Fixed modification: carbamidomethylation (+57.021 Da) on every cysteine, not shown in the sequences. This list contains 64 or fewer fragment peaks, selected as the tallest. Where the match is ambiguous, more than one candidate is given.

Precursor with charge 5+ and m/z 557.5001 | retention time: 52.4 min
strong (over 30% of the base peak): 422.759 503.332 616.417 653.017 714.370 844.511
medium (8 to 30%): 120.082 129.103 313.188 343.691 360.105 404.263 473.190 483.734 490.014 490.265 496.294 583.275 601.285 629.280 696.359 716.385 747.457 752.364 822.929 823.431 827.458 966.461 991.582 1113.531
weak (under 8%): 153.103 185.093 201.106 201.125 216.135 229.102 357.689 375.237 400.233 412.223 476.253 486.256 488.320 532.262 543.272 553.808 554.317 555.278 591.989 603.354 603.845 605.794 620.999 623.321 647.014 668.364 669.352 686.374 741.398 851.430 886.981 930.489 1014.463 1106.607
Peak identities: 404.263 is y3 +TRK; 503.332 is y4 +V; 616.417 is y5 +I; 747.457 is y6 +M; 844.511 is y7 +P; 422.759 is y7²⁺; 991.582 is y8 +F; 496.294 is y8²⁺; 1106.607 is y9 +D; 553.808 is y9²⁺; 741.398 is y12²⁺ +FEV; 822.929 is y13²⁺ +Y; 886.981 is y14²⁺ +K; 930.489 is y15²⁺ +S; 653.017 is y16³⁺ +P; 486.256 is b4; 601.285 is b5 +D; 714.370 is b6 +L; 357.689 is b6²⁺; 827.458 is b7 +L; 129.103 is y1-H2O; 583.275 is b5-H2O; 696.359 is b6-H2O; 716.385 is b12-H2O²⁺; 686.374 is a6; 185.093 is int PS; 201.106 is int PM-CO; 201.125 is int VT; 216.135 is int SK; 229.102 is int PM; 313.188 is int PSK; 360.105 is int DED; 473.190 is int DEDL; 476.253 is int PSKY; 623.321 is int PSKYF; 752.364 is int PSKYFE; 120.082 is imm F; 823.431 is y13²⁺ iso1
Call: LKDEDLLPSKYFEVDFPMIVTRK
Match confidence: 99%
Chemical formula: C129H203N29O37S; Calculated monoisotopic mass: 2782.4615 Da; Source protein: Leucine carboxyl methyltransferase 1 (LCMT1, Q9UIC8); Location: 108-130; Observed mass: 2782.464 Da; Residues the ladder does not order: L1-E4, F12-V14, T21-K23

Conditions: In terms of species, the sample is from Homo sapiens. Protease used: trypsin. Ions fragmented via HCD.